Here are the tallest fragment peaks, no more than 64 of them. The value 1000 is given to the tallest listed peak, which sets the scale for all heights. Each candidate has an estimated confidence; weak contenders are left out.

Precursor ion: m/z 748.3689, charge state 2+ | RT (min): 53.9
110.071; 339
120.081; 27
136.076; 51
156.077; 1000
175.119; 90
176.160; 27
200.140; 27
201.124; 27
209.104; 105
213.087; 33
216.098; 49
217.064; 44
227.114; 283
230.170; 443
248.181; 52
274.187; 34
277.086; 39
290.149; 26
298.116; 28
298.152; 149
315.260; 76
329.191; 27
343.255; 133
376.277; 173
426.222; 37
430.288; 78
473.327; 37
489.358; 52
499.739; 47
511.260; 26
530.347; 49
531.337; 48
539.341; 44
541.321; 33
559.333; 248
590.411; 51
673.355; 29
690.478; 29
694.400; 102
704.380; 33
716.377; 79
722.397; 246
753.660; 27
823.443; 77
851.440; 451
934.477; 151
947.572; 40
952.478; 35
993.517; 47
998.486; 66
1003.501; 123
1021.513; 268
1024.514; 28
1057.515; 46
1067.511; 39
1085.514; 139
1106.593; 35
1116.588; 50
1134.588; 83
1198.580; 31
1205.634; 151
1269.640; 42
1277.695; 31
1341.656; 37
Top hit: [TMT6plex]-LSEYEM[Oxidation]SIAAH
P(correct): 99%
Elemental formula: C62[13C]4H103N14[15N]O22S
Precursor error: +0.3 ppm
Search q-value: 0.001
Stretches of unproven order: none
Annotated peaks: 110.071: Imm-H; 136.076: Imm-Y; 156.077: y1; 201.124: int(SI); 209.104: y2-H2O; 227.114: y2; 230.170: intact tag; 277.086: int(EM[Oxidation]); 298.152: y3; 315.260: a1; 343.255: b1; 430.288: b2; 531.337: a3; 541.321: b3-H2O; 559.333: b3; 694.400: a4; 704.380: b4-H2O; 716.377: prec-CH4SO²⁺; 722.397: b4; 823.443: a5; 851.440: b5; 934.477: b6-CH4SO; 998.486: b6; 1021.513: b7-CH4SO; 1057.515: a7; 1067.511: b7-H2O; 1085.514: b7; 1134.588: b8-CH4SO; 1198.580: b8; 1205.634: b9-CH4SO; 1269.640: b9

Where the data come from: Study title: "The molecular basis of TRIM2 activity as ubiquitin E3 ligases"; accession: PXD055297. Species in the dataset: Homo sapiens and Mus musculus. The sample: method: TMT isobaric labelling, high pH reversed-phase fractionation, nanoLC-MS/MS DDA; fraction: fraction 7. Digestion protease: trypsin. Fragmentation mode: HCD.